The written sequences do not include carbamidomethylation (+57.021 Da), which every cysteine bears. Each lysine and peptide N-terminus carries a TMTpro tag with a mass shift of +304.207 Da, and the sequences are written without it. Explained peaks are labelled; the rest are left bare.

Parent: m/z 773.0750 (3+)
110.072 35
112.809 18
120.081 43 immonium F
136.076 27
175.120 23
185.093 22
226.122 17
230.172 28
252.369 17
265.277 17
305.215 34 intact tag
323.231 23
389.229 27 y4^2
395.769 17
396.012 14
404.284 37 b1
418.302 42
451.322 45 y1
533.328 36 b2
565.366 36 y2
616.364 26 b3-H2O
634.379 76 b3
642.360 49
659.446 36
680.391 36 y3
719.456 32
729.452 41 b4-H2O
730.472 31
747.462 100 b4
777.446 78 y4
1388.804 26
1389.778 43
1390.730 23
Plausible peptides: {"VETLPGSCGTSFPDNK": 0.99}
Molecular formula: C88[13C]14H163N21[15N]4O33S | Calculated mass: 2316.1917 Da | Order not fixed by the main ion series: P5-F12

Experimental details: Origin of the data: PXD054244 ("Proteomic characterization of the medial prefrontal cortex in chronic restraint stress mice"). Source organism: Mus musculus. Medial prefrontal cortex lysed in SDS buffer with protease inhibitors, reduced with DTT, alkylated with iodoacetamide, acetone precipitated, digested, TMT labelled; LC-MS/MS on Orbitrap Fusion Lumos. The sample: material: medial prefrontal cortex. Digestion protease: trypsin. Tandem mass spectra were obtained on Orbitrap Fusion Lumos.